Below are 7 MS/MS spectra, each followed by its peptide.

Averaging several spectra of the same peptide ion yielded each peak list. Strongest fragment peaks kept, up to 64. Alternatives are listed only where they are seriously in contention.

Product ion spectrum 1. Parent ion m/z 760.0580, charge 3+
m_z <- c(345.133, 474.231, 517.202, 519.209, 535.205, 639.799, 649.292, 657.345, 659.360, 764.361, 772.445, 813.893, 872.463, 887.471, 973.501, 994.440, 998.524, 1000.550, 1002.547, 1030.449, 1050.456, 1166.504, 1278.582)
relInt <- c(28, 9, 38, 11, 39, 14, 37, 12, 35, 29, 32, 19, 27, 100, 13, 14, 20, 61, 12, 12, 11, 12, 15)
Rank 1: SSC(cam)TVISSATGNLIDIDLNAVK
Probability: 0.90
Elemental formula: C95H164N26O36S
Cleavages seen: 6 of 21
Annotated peaks:
659.360	y6
772.445	y7
887.471	y8
1000.550	y9
872.463	y17(2+)
535.205	b5
994.440	b10
1278.582	b13
517.202	b5-H2O
474.231	internal-C(cam)TVI

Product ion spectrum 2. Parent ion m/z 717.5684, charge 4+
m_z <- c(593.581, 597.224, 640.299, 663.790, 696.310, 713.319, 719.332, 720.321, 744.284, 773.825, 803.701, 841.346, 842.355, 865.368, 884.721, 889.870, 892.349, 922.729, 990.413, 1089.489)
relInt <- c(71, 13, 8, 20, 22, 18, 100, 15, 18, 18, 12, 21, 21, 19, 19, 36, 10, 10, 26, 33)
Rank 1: TDGADHFFVVPHDFAAC(cam)FHYQEEK
Probability: 0.90
Elemental formula: C131H175N33O39S
Cleavages seen: 8 of 23
Annotated peaks:
696.310	y5
841.346	y13(2+)
889.870	y14(2+)
593.581	y14(3+)
865.368	y21(3+)
922.729	y23(3+)
597.224	b6
744.284	b7
990.413	b9
1089.489	b10

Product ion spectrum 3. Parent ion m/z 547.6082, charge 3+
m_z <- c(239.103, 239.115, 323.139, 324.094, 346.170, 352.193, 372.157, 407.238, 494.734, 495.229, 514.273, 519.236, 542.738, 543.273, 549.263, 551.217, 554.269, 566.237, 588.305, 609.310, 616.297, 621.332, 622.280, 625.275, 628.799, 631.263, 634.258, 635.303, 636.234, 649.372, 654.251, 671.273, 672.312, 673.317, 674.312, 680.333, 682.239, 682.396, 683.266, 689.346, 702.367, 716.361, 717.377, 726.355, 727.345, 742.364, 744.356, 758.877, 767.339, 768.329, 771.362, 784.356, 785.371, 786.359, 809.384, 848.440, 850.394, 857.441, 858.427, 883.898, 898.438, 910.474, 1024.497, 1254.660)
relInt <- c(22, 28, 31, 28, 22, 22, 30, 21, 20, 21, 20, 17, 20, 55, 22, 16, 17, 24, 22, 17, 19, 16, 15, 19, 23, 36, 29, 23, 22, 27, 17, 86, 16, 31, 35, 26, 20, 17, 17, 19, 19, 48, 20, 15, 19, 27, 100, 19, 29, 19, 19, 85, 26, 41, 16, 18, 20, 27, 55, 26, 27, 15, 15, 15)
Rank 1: THLTYGALLNSYC(cam)K
Probability: 0.99
Elemental formula: C73H113N19O22S
Cleavages seen: 6 of 13
Annotated peaks:
671.273	y5
784.356	y6
352.193	b3
616.297	b5
673.317	b6
744.356	b7
857.441	b8
654.251	y5-NH3
767.339	y6-NH3
726.355	b7-H2O
588.305	a5
716.361	a7
717.377	a7 13C
768.329	y6-NH3 13C
785.371	y6 13C

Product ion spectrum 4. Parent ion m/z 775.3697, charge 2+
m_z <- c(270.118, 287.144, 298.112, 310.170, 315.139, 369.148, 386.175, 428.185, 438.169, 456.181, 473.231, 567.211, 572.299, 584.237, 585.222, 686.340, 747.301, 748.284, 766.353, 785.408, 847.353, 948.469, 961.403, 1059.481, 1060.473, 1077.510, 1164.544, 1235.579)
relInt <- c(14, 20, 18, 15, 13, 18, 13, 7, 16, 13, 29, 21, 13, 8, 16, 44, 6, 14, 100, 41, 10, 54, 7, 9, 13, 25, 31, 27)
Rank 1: QWASEYVNVYYK
Probability: 0.99
Elemental formula: C74H100N16O21
Cleavages seen: 8 of 11
Annotated peaks:
310.170	y2
473.231	y3
572.299	y4
686.340	y5
785.408	y6
948.469	y7
1164.544	y9
1235.579	y10
315.139	b2
386.175	b3
298.112	b2-NH3
369.148	b3-NH3
456.181	b4-NH3
584.237	b5-H2O
585.222	b5-NH3
747.301	b6-H2O
748.284	b6-NH3
847.353	b7-NH3
961.403	b8-NH3
1059.481	b9-H2O
1060.473	b9-NH3
287.144	a2
766.353	prec-H2O(2+)

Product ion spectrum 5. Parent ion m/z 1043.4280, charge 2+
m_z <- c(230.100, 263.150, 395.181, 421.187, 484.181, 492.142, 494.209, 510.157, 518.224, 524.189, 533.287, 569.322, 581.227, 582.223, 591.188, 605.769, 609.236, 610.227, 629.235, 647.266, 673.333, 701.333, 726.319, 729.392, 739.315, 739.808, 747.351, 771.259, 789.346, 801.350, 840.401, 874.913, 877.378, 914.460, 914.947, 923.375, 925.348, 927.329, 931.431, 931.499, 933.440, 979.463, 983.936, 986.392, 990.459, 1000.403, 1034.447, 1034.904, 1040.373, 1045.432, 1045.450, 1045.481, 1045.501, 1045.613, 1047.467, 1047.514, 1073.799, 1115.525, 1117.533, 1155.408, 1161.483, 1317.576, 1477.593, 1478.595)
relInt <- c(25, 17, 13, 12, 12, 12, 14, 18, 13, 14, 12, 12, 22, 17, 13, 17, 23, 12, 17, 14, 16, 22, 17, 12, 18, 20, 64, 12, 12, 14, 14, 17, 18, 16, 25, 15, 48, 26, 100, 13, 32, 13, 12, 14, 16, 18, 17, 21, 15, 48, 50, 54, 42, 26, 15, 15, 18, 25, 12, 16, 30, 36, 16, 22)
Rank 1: SC(cam)FDVC(cam)GVDDPSPTATDSR
Probability: 0.90
Elemental formula: C83H128N24O35S2
Cleavages seen: 7 of 18
Annotated peaks:
747.351	y7
931.431	y9
1161.483	y11
581.227	y11(2+)
1317.576	y13
1477.593	y14
739.315	y14(2+)
510.157	b4
609.236	b5
925.348	b8
1040.373	b9
1155.408	b10
492.142	b4-H2O
1034.904	prec-NH3(2+)
739.808	y14(2+) 13C
1478.595	y14 13C

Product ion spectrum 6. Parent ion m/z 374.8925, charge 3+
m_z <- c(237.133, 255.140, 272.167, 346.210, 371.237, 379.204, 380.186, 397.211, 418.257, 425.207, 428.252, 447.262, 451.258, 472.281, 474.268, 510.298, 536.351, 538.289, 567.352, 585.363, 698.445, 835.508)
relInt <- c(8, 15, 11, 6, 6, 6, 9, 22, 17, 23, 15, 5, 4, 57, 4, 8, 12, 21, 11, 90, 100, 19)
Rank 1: STVHLITVPR
Probability: 0.99
Elemental formula: C50H87N15O14
Cleavages seen: 6 of 9
Annotated peaks:
272.167	y2
371.237	y3
472.281	y4
585.363	y5
698.445	y6
835.508	y7
418.257	y7(2+)
425.207	b4
538.289	b5
255.140	y2-NH3
567.352	y5-H2O
397.211	a4
510.298	a5
237.133	internal-VH
451.258	internal-TVHL

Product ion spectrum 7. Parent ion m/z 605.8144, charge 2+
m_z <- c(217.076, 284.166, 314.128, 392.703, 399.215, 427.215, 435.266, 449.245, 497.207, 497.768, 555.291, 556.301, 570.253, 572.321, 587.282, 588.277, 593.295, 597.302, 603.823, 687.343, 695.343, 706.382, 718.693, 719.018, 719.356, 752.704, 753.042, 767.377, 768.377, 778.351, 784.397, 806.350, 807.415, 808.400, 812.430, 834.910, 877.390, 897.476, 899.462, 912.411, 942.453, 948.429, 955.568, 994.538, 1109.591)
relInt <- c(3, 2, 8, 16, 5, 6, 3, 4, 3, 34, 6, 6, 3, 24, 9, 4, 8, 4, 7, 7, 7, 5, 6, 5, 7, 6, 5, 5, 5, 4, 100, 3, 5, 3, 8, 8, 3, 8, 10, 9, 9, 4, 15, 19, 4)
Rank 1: TDPLPDHFIR
Probability: 0.99
Elemental formula: C55H83N15O16
Cleavages seen: 7 of 9
Annotated peaks:
435.266	y3
572.321	y4
687.343	y5
784.397	y6
392.703	y6(2+)
897.476	y7
449.245	y7(2+)
994.538	y8
497.768	y8(2+)
555.291	y9(2+)
217.076	b2
314.128	b3
427.215	b4
767.377	y6-NH3
399.215	a4
597.302	prec-NH3(2+)
497.207	internal-PDHF

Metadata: Organism(s): Zea mays. Fragmentation method: CID.